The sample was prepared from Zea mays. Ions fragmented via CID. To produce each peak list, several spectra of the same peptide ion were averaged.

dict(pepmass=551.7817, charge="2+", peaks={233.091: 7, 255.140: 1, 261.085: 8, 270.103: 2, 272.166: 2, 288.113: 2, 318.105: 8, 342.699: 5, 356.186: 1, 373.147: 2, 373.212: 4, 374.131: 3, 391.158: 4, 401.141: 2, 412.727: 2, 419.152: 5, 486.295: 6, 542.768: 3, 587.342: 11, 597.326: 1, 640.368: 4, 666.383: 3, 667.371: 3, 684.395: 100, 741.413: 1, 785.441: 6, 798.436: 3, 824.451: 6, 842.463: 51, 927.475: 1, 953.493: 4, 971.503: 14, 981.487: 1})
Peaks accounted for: y2+ 272.166, y3+ 373.212, y4+ 486.295, y5+ 587.342, y6+ 684.395, y6++ 342.699, y7+ 785.441, y8+ 842.463, y9+ 971.503, b2+ 261.085, b3+ 318.105, b4+ 419.152, y2-NH3+ 255.140, y3-NH3+ 356.186, y6-H2O+ 666.383, y6-NH3+ 667.371, y8-H2O+ 824.451, y8-H2O++ 412.727, y9-H2O+ 953.493, b4-H2O+ 401.141, a2+ 233.091, a4+ 391.158, parent-H2O++ 542.768, int. EGT-H2O 270.103, int. EGT 288.113
Best hit: MEGTPTLTPR
Est. probability: 99%
Calculated mass: 1101.5488 Da; Share of listed intensity explained: 94%; Bond coverage: 8 of 9